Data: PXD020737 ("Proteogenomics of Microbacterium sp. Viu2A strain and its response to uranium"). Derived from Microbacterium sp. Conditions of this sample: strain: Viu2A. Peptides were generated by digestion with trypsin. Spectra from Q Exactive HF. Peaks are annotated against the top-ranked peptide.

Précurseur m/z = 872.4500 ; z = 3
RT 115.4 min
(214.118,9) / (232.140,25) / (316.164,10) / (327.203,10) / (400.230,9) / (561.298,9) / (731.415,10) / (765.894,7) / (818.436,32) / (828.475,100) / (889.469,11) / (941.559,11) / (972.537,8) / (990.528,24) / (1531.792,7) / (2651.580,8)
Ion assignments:
400.230,y3 +PQR
731.415,y6 +FAI
828.475,y7 +P
941.559,y8 +L
214.118,b2 +VN
327.203,b3 +L
316.164,PFA internal
Peptide call: VNLIGEHTDYNDGFVLPFAIPQR [90%]
Modified residues: none; Calculated mass: 2614.3180 Da; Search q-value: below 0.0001